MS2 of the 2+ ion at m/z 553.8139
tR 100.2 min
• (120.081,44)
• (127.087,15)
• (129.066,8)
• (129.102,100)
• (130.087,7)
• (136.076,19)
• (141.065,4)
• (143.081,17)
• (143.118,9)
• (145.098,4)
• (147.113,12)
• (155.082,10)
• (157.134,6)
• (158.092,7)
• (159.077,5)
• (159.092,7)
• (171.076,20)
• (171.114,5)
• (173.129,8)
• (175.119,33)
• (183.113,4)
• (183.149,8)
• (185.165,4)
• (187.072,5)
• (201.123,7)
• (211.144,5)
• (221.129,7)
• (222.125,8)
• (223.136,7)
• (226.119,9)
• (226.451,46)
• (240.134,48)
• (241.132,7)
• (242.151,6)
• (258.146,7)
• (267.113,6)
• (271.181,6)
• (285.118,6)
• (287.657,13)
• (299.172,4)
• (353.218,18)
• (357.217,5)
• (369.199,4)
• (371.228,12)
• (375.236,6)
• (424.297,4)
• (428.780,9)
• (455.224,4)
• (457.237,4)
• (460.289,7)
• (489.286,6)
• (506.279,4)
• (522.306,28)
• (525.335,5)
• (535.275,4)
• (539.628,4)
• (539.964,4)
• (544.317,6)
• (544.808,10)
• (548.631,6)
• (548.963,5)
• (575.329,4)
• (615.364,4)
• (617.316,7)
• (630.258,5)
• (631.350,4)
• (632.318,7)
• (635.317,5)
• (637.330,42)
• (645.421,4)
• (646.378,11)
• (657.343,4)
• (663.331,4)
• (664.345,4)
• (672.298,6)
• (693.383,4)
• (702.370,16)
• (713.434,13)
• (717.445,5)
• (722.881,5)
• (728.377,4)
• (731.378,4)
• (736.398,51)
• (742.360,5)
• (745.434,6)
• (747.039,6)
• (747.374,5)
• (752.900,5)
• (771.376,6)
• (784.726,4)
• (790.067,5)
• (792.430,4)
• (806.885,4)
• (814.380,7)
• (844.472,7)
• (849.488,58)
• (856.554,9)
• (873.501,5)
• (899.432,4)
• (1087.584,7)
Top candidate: EKLVDFLSR
Confidence: 99%
Elemental formula: C50H83N13O15 | Error: +0.1 ppm | Bonds covered: 7 of 8 | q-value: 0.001 | Protein match: Collagen alpha-3(VI) chain (COL6A3, P12111) | Position in protein: 2696-2704 | Protein's organism: Homo sapiens | Stretches of unproven order: L7-S8
Identified fragments: 175.119 = y1 | 375.236 = y3 | 522.306 = y4 | 637.330 = y5 | 736.398 = y6 | 849.488 = y7 | 489.286 = y8²⁺ | 258.146 = b2 | 371.228 = b3 | 158.092 = y1-NH3 | 240.134 = b2-H2O | 353.218 = b3-H2O | 544.808 = precursor-H2O²⁺ | 120.081 = Imm-F

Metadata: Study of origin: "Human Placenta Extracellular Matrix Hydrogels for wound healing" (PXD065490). Material from Homo sapiens was analysed. Conditions of this sample: material: decellularized placental extracellular matrix. Proteolysis was carried out with trypsin. Acquired on Orbitrap Exploris 480.